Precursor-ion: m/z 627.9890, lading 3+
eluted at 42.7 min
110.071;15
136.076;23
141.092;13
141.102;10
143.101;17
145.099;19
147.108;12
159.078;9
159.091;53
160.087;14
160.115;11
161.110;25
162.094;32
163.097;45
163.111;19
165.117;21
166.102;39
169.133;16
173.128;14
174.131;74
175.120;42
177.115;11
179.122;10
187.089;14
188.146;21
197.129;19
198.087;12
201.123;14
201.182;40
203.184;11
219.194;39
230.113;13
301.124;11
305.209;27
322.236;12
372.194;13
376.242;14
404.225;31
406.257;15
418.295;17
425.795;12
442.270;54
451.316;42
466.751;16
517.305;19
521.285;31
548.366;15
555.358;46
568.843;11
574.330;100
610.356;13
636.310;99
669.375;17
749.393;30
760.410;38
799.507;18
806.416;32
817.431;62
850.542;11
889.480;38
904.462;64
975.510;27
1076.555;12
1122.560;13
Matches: {"(+304.21)-TN(+0.98)DIGTASGWGLTQR": "almost certain, 99%"}
Modified residues: an iTRAQ 8-plex tag on the N-terminus and deamidation on N2
Molecular formula: C73[13C]7H128N23[15N]O28
Calculated mass: 1880.9535 Da
Precursor error: -4.4 ppm
Cleavages seen: 13 of 14
Peak labels:
| m/z | ion |
|---|---|
| 175.12 | y1 |
| 404.23 | y3 |
| 517.31 | y4 |
| 574.33 | y5 |
| 760.41 | y6 |
| 817.43 | y7 |
| 904.46 | y8 |
| 975.51 | y9 |
| 1076.56 | y10 |
| 406.26 | b1 |
| 521.29 | b2 |
| 636.31 | b3 |
| 749.39 | b4 |
| 806.42 | b5 |
| 1122.56 | b9 |
| 372.19 | y6-NH3++ |
| 159.08 | int GT |
| 230.11 | int TQ |
| 159.09 | imm. W |

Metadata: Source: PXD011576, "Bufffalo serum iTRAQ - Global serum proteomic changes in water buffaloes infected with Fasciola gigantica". In terms of species, the sample is from Bos taurus. Sample conditions: material: serum; extract: abundant protein depletion (ProteoMiner), tryptic peptides. The digesting enzyme was trypsin. Precursors were fragmented using HCD; instrument: LTQ Orbitrap.